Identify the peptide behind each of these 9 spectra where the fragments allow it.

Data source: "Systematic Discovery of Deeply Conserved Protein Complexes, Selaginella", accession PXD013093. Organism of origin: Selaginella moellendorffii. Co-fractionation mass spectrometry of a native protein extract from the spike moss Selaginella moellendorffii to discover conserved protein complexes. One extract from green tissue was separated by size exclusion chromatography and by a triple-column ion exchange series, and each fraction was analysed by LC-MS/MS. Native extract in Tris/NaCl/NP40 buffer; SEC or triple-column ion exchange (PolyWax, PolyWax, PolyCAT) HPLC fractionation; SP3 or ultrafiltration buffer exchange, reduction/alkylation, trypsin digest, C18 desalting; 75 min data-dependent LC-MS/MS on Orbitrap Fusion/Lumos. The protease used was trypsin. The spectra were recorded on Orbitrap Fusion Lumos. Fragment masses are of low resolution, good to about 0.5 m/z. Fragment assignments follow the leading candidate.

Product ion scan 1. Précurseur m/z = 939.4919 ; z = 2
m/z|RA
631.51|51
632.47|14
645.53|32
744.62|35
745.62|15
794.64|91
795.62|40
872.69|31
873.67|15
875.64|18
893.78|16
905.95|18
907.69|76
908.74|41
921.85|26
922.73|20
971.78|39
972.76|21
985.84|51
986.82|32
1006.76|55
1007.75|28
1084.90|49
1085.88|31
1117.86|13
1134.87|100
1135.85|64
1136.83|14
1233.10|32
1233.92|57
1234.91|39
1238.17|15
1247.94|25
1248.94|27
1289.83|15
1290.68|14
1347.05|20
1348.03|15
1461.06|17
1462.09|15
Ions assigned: y5 (631.51) | y5 isotope (632.47) | b6 (645.53) | b7 (744.62) | b7 isotope (745.62) | y6 (794.64) | y6 isotope (795.62) | b8 (872.69) | b8 isotope (873.67) | y7 (907.69) | y7 isotope (908.74) | b9 (971.78) | b9 isotope (972.76) | y8 (1006.76) | y8 isotope (1007.75) | b10 (1084.90) | b10 isotope (1085.88) | y9-17 (1117.86) | y9 (1134.87) | y9 isotope (1135.85) | y10 (1233.92) | y10 isotope (1234.91) | b11 (1247.94) | y11 (1347.05) | y11 isotope (1348.03) | b13 (1461.06) | b13 isotope (1462.09)
Best match: PFSEALVQVLYNVNER (confidence 99%)
Modified residues: none | Chemical formula: C85H132N22O26 | Calculated monoisotopic mass: 1876.9683 Da | Precursor error: +0.5 ppm

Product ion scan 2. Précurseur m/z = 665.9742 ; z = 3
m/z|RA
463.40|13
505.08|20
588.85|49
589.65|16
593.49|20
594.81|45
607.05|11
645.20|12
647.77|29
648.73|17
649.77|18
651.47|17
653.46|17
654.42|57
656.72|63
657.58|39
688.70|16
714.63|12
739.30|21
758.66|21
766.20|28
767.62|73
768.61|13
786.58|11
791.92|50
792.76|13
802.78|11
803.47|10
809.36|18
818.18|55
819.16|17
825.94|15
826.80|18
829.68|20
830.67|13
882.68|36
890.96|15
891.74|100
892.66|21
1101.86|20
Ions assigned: b4 (463.40) | y16^3+ (594.81) | y11^2+ (607.05) | y12^2+ (688.70) | y13^2+ (739.30) | y14^2+ (767.62) | y15^2+ (818.18) | y16^2+ (891.74)
Best match: DVFTGTYKPSADFN[Deamidated]GGYR (confidence 95%)
Modified residues: deamidation on N14 | Chemical formula: C90H126N22O30 | Calculated monoisotopic mass: 1994.9010 Da | Precursor error: -0.1 ppm | Source protein: etheroleic acid synthase (CYP74J1, D8T6U4)

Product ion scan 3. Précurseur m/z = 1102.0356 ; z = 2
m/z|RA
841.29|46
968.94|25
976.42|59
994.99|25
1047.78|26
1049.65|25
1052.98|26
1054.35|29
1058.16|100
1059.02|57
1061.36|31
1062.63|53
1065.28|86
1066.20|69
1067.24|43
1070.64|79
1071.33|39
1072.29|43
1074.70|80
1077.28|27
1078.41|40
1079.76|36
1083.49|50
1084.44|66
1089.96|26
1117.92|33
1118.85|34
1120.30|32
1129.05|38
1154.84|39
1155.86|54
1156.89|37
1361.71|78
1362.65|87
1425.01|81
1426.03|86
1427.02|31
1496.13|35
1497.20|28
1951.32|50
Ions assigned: y9 (1155.86) | y9 isotope (1156.89) | y12 (1425.01) | y12 isotope (1426.03)
Best match: NHPDLEAPGDLNVLYYSQR at M+2 (confidence 45%); N[Deamidated]HPDLEAPGDLNVLYYSQR at M+1 (confidence 5%); NHPDLEAPGDLN[Deamidated]VLYYSQR at M+1 (confidence 5%)
A deamidated peptide is hard to tell from a heavier isotope of the unmodified one.

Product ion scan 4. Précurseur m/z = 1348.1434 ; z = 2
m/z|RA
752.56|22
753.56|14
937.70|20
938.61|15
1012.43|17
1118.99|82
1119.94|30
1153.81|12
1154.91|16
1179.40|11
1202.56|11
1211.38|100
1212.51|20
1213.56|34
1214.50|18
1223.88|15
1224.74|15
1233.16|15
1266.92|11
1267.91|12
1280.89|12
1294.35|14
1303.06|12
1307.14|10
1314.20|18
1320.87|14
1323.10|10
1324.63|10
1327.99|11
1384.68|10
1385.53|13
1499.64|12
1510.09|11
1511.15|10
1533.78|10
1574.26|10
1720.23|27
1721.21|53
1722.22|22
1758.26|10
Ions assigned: y6 (752.56) | y9 (937.70) | y9 isotope (938.61) | y11 (1153.81) | b11-18 (1223.88) | y12 (1266.92) | y14 (1510.09) | y14 isotope (1511.15) | y16 (1720.23)
Best match: SWPDLDM[Oxidation]LPLGWLTDGGAPYGPYR at M+2 (confidence 45%)

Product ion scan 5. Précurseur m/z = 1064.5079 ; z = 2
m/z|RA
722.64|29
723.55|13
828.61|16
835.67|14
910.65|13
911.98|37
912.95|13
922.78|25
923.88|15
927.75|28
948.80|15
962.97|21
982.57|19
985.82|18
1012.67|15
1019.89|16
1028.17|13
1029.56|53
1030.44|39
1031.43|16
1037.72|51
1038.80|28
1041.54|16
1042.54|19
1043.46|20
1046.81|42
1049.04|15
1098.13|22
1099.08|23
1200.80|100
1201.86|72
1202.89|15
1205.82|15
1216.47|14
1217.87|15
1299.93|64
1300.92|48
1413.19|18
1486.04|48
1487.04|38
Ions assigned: y6 (722.64) | y6 isotope (723.55) | b7 (828.61) | y7 (835.67) | b8-17 (910.65) | y8 (922.78) | y8 isotope (923.88) | b8 (927.75) | y9 (1037.72) | y9 isotope (1038.80) | y10 (1200.80) | y10 isotope (1201.86) | b10 (1205.82) | y11 (1299.93) | y11 isotope (1300.92) | y12 (1486.04) | y12 isotope (1487.04)
Best match: IDEVNAWVYDSINNGVYR at M+1 (confidence 70%); IDEVNAWVYDSINN[Deamidated]GVYR (confidence 10%)
A deamidated peptide is hard to tell from a heavier isotope of the unmodified one.

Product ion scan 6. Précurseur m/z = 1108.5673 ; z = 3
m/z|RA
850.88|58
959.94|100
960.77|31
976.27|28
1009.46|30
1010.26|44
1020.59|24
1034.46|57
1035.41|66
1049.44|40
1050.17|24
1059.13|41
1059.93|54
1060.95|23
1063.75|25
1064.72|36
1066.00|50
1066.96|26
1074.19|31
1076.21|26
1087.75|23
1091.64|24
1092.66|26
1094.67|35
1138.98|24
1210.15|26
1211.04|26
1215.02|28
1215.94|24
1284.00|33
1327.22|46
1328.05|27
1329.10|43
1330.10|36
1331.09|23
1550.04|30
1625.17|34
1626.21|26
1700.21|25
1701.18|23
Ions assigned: y15^2+ (850.88) | b19-18^2+ (1049.44) | y29^3+ (1066.00) | y10 (1138.98) | y11 (1210.15) | y21^2+ (1215.02) | b15 (1625.17) | b15 isotope (1626.21) | y15 (1700.21) | y15 isotope (1701.18)
Best match: EGVTTAISHGLW[Dioxidation]LNIPDYDAPTQLVKPAER (confidence 30%)

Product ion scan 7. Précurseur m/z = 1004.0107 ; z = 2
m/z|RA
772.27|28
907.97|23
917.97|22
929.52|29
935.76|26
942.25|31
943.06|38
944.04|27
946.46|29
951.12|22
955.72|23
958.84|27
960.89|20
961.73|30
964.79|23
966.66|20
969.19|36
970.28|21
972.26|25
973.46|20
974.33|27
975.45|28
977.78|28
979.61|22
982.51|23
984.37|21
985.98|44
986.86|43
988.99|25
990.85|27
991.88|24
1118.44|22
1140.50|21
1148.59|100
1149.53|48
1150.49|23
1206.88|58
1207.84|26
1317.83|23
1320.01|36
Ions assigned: y8 (935.76) | y11 (1206.88) | y11 isotope (1207.84) | y12 (1320.01)
Best match: KIWMELGTLDQISESEK (confidence 60%)

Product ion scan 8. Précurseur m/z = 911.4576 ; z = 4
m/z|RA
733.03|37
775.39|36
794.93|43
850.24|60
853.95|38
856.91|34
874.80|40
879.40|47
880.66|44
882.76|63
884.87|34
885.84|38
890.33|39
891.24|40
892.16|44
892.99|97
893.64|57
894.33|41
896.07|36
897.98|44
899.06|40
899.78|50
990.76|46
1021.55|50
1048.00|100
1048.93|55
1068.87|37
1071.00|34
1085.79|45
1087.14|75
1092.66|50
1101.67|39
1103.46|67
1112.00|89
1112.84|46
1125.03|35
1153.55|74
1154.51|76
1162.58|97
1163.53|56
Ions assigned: y17^2+ (990.76) | b10 (1021.55) | y18^2+ (1048.00) | b11 (1092.66) | y19^2+ (1112.00) | y20^2+ (1162.58)
Best match: LASIDLALHSAQVTQDTDFDALADKEPWLN[Deamidated]STR (confidence 70%)

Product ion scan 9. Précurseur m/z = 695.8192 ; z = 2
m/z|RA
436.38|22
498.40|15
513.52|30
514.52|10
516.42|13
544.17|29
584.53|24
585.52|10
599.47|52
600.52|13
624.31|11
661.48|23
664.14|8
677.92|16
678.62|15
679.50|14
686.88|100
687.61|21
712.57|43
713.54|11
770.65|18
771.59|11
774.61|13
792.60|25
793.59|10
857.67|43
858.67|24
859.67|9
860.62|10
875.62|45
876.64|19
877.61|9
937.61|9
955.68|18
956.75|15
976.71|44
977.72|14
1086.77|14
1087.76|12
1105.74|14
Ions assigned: y3 (436.38) | b5-18 (498.40) | b5 (516.42) | y4 (599.47) | y4 isotope (600.52) | b6-18 (661.48) | prec-18^2+ (686.88) | y5 (712.57) | y5 isotope (713.54) | b7-18 (774.61) | b7 (792.60) | b7 isotope (793.59) | y6 (875.62) | y6 isotope (876.64) | b8-18 (937.61) | b8 (955.68) | y7 (976.71) | y7 isotope (977.72) | y8 (1105.74)
Best match: N[Deamidated]GLETYLYNM[Oxidation]R (confidence 98%)
Modified residues: deamidation on N1 and oxidation on M10 | Chemical formula: C60H91N15O21S | Calculated monoisotopic mass: 1389.6235 Da | Precursor error: +0.3 ppm